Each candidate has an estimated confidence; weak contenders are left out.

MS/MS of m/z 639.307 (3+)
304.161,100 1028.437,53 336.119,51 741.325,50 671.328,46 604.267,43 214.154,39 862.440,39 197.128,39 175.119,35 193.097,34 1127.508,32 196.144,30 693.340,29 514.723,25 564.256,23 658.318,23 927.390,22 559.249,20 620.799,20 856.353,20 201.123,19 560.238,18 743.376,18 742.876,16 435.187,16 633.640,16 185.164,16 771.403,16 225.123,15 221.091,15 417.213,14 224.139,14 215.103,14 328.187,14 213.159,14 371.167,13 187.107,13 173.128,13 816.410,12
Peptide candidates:
- QLGYDVIVTADHGQDER (almost certain, 99%)
Monoisotopic mass: 1914.9072 Da; Bond coverage: 9 of 16; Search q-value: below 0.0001; From protein: Type I phosphodiesterase/nucleotide pyrophosphatase family protein (SPO3000, Q5LP50); Residues: 237-253; Organism: Ruegeria pomeroyi; Order taken from the database: Q1-V6, G13-D15
Matched peaks:
304.161,100 [y2] 1028.437,53 [y9] 336.119,51 [GYD internal] 741.325,50 [y6] 671.328,46 [?] 604.267,43 [y5] 214.154,39 [a2] 862.440,39 [?] 197.128,39 [?] 175.119,35 [y1] 193.097,34 [GY-CO internal] 1127.508,32 [y10] 196.144,30 [?] 693.340,29 [?] 514.723,25 [y9^2] 564.256,23 [y10^2] 658.318,23 [b6-H2O] 927.390,22 [y8] 559.249,20 [b5-H2O] 620.799,20 [y11^2] 856.353,20 [y7] 201.123,19 [VT internal] 560.238,18 [b5-NH3] 743.376,18 [?] 742.876,16 [?] 435.187,16 [GYDV internal] 633.640,16 [?] 185.164,16 [VI-CO internal] 771.403,16 [b7-H2O] 225.123,15 [b2-NH3] 221.091,15 [GY internal] 417.213,14 [?] 224.139,14 [b2-H2O] 215.103,14 [DV internal] 328.187,14 [DVI internal] 213.159,14 [VI internal] 371.167,13 [y6^2] 187.107,13 [DV-CO internal] 173.128,13 [VT-CO internal] 816.410,12 [?]

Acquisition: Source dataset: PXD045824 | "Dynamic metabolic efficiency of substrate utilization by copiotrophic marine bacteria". Species listed for the study: Alteromonas macleodii and Ruegeria pomeroyi DSS-3. Experimental condition: strain: DSS-3; material: cells; medium: acetate. The protease here was trypsin. The mass spectrometer was Orbitrap Fusion.